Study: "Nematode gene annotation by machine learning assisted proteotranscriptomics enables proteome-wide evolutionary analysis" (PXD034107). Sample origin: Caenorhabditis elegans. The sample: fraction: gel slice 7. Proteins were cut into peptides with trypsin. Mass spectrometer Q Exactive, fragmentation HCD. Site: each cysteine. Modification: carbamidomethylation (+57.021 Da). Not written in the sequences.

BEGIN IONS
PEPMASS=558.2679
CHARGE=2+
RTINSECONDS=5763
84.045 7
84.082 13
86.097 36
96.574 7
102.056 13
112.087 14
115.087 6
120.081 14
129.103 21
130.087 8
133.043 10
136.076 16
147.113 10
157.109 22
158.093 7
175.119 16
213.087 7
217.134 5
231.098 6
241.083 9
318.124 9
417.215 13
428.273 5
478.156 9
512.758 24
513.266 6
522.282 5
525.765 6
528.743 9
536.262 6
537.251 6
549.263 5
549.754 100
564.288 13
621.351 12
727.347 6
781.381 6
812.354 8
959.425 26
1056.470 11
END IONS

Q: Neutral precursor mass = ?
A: A neutral mass of 1114.521 Da follows from (m/z − 1.00728) × 2.

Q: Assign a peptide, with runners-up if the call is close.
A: RFAFVCCR, probability 99%

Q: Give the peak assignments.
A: 112.087 immonium R-NH3, 120.081 immonium F, 133.043 immonium C(cam), 157.109 y1-H2O, 158.093 y1-NH3, 175.119 y1, 318.124 y2-NH3, 478.156 y3-NH3, 522.282 b4, 549.263 p-H2O^2, 549.754 p-NH3^2, 621.351 b5, 781.381 b6, 812.354 y6, 959.425 y7

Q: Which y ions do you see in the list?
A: y1, y6 and y7.

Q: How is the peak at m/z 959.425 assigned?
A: m/z 959.425 corresponds to y7, i.e. the last 7 residues (FAFVCCR), charge 1+.